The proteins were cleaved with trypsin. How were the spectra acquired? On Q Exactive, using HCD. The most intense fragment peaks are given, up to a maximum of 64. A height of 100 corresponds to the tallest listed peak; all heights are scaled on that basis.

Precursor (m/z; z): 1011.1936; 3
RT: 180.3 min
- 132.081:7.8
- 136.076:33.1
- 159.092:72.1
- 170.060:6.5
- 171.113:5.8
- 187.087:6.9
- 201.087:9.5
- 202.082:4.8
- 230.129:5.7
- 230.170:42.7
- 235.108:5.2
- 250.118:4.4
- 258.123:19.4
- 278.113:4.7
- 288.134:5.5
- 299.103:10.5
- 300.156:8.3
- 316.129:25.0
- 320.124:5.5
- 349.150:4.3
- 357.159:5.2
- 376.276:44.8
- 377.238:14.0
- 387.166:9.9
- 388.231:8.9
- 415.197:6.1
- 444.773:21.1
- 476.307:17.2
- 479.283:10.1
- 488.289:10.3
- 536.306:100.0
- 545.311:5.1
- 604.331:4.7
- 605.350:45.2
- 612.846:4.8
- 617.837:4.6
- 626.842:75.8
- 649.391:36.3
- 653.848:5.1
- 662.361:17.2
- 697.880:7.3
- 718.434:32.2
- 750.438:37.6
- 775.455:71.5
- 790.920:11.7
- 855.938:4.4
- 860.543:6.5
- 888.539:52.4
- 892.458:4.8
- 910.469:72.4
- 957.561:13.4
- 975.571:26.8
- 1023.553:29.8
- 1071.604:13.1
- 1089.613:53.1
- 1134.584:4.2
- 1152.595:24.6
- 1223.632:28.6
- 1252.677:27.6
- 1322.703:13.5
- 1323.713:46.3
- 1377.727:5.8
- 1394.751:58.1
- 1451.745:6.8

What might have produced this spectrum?
[TMT6plex]-FVELGLSNYAAWEVAEIC[Carbamidomethyl]TLC[Carbamidomethyl]K[TMT6plex]
Match confidence: 99%

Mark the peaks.
136.076 = Imm-Y | 159.092 = Imm-W | 171.113 = internal LG | 201.087 = internal AE | 202.082 = internal SN | 230.129 = internal AW-CO | 230.170 = whole tag | 235.108 = internal YA | 250.118 = internal NY-CO | 258.123 = internal AW | 278.113 = internal NY | 288.134 = internal WE-CO | 300.156 = internal ELG | 316.129 = internal WE | 349.150 = internal NYA | 376.276 = y1+ | 377.238 = b1+ | 387.166 = internal AWE | 415.197 = internal WEV | 476.307 = b2+ | 536.306 = y2+ | 605.350 = b3+ | 649.391 = y3+ | 718.434 = b4+ | 750.438 = y4+ | 775.455 = b5+ | 860.543 = a6+ | 888.539 = b6+ | 892.458 = y5-H2O+ | 910.469 = y5+ | 957.561 = b7-H2O+ | 975.571 = b7+ | 1023.553 = y6+ | 1071.604 = b8-H2O+ | 1089.613 = b8+ | 1134.584 = y7-H2O+ | 1152.595 = y7+ | 1223.632 = y8+ | 1252.677 = b9+ | 1322.703 = y9+ | 1323.713 = b10+ | 1377.727 = b11-NH3+ | 1394.751 = b11+ | 1451.745 = y10+

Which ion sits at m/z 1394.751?
Peak m/z 1394.751 -> b11+: the first 11 residues (FVELGLSNYAA), charge 1+.

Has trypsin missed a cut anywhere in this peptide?
Count: 0.

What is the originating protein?
Aldo-keto reductase family 7 member A3 (AKR7A3, O95154), residues 137 to 158 (not unique: other genes encoding it, 1).

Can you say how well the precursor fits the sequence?
Calculated m/z 1011.1940 implies an error of -0.4 ppm.